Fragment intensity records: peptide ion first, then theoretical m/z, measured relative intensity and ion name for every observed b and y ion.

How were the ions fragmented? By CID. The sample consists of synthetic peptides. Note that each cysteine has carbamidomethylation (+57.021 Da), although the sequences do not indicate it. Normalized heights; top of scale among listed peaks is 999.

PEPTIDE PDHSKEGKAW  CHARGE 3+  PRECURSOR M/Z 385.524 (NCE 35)
205.097 83 y1
213.087 333 b2
276.134 83 y2
283.140 416 b5^2
347.661 166 b6^2
350.146 166 b3
376.172 333 b7^2
403.214 166 y7^2
404.229 166 y3
437.178 83 b4
461.251 250 y4
471.743 999 y8^2
475.738 250 b9^2
529.257 583 y9^2
590.293 333 y5

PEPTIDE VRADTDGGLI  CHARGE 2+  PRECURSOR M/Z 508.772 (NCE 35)
245.186 40 y2
256.177 10 b2
359.229 20 y4
386.683 30 b8^2
443.225 999 b9^2
474.256 20 y5
543.289 20 b5
658.315 40 b6
715.337 20 b7
761.368 20 y8
772.358 210 b8
885.442 539 b9

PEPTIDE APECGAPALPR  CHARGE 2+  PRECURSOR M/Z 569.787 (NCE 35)
169.097 20 b2
175.119 30 y1
272.172 180 y2
277.176 30 y5^2
298.140 70 b3
341.206 40 y7^2
385.256 60 y3
421.221 30 y8^2
456.293 80 y4
458.170 90 b4
485.742 80 y9^2
515.192 130 b5
534.269 629 y10^2
553.346 999 y5
586.229 200 b6
624.383 120 y6
681.404 380 y7
683.282 40 b7
754.319 60 b8
841.435 340 y8
867.403 160 b9
964.456 10 b10
970.477 190 y9

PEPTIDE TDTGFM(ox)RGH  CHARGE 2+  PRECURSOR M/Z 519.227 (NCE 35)
156.077 40 y1
213.098 30 y2
217.082 90 b2
318.130 30 b3
360.666 120 y6^2
369.199 90 y3
375.151 10 b4
411.190 999 y7^2
413.182 20 b7^2
441.692 150 b8^2
468.703 70 y8^2
663.303 140 y5
669.255 110 b6
720.325 90 y6
821.372 60 y7
825.356 40 b7
882.377 90 b8

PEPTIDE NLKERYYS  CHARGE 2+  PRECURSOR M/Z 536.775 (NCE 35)
228.134 125 b2
269.113 83 y2
402.722 42 b6^2
423.211 874 y6^2
432.177 83 y3
479.753 500 y7^2
484.253 291 b7^2
485.272 791 b4
588.278 208 y4
641.373 83 b5
717.320 999 y5
804.436 83 b6
845.415 999 y6

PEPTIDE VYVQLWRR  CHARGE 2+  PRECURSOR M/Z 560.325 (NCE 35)
175.119 441 y1
263.139 934 b2
315.695 65 y4^2
331.220 91 y2
362.207 246 b3
379.725 169 y5^2
429.259 584 y6^2
473.269 65 b7^2
490.266 130 b4
510.791 480 y7^2
517.299 272 y3
603.350 156 b5
630.383 195 y4
758.442 208 y5
789.429 65 b6
857.510 156 y6
945.531 999 b7
1020.574 13 y7

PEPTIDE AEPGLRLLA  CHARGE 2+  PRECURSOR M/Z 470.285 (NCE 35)
201.087 70 b2
370.245 999 y7^2
425.761 220 b8^2
737.430 10 b7
739.482 200 y7

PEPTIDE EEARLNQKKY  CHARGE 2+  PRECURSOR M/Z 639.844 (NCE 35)
310.176 300 y2
421.212 10 b7^2
438.271 400 y3
485.259 70 b8^2
486.231 40 b4
510.801 390 y8^2
549.307 999 b9^2
566.330 30 y4
575.322 90 y9^2
599.315 40 b5
680.373 10 y5
713.358 50 b6
841.416 160 b7
969.511 789 b8
1020.595 20 y8

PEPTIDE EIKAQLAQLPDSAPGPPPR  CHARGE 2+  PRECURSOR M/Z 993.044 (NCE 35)
369.224 10 y3
371.229 20 b3
442.266 40 b4
447.227 10 y9^2
466.277 80 y4
495.754 20 y10^2
498.298 20 b9^2
523.299 20 y5
546.824 190 b10^2
552.296 40 y11^2
570.325 30 b5
604.338 20 b11^2
620.352 350 y6
647.854 20 b12^2
651.844 20 y13^2
683.409 70 b6
691.389 80 y7
708.386 130 y14^2
754.446 100 b7
760.409 20 b15^2
772.415 30 y15^2
778.421 999 y8
807.934 20 y16^2
808.936 10 b16^2
857.462 40 b17^2
871.981 240 y17^2
882.504 90 b8
893.448 30 y9
928.523 180 y18^2
990.500 10 y10
1103.584 360 y11
1207.668 140 b11
1231.643 200 y12
1294.700 20 b12
1302.680 290 y13
1365.737 150 b13
1415.764 110 y14
1543.823 60 y15
1614.860 70 y16
1616.864 20 b16
1810.970 60 b18